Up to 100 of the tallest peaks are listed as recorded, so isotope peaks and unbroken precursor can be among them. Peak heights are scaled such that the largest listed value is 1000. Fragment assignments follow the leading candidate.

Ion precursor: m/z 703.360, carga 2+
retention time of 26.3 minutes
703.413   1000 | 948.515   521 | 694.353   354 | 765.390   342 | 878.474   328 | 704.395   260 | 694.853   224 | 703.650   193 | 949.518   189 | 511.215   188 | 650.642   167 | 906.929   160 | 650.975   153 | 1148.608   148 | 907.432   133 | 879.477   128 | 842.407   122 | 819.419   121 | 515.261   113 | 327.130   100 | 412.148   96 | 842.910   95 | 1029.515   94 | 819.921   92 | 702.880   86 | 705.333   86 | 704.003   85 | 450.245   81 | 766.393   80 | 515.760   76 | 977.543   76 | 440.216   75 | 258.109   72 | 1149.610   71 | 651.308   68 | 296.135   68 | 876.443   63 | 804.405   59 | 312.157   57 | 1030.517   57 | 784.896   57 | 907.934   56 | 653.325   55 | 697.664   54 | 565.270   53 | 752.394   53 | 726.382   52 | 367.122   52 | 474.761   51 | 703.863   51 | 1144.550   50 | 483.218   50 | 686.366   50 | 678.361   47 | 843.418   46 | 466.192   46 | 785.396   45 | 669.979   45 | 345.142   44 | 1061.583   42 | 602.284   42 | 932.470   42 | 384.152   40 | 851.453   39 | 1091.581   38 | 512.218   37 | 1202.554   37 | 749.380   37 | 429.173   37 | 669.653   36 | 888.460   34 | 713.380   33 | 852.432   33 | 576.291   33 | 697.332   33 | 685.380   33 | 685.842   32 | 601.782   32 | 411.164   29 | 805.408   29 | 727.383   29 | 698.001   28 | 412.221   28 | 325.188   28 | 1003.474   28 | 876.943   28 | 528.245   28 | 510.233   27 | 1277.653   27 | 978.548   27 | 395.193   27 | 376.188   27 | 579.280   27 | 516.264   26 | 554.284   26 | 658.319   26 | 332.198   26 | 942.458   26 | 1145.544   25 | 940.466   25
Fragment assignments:
y3 450.245
y4 565.270
y5 678.361
y6 765.390
y7 878.474
y8 977.543
y9 1091.581
y10 1148.608
y11 1277.653
b2 258.109
b4 429.173
b5 528.245
b4-H2O 411.164
b4-NH3 412.148
b5-H2O 510.233
b5-NH3 511.215
prec-H2O++ 694.353
int(LDF) 376.188
b5-NH3 iso1 512.218
prec-H2O++ iso1 694.853
y6 iso1 766.393
y7 iso1 879.477
y8 iso1 978.548
y10 iso1 1149.610
What it could be:
* QEGNVISLDFQR: 0.99
Modified residues: none; Formula: C60H96N18O21; Monoisotopic mass: 1404.6997 Da; Backbone bonds with an ion: 9 of 11; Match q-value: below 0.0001; Measured neutral mass: 1404.705 Da; Order taken from the database: F10-R12

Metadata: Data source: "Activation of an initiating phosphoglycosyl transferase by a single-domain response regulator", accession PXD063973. Organism of origin: Myxococcus xanthus DK 1622. The sample: strain: DK1622 background; material: cells. Proteins were cut into peptides with trypsin. The mass spectrometer used was Orbitrap Exploris 480, with HCD as the fragmentation method.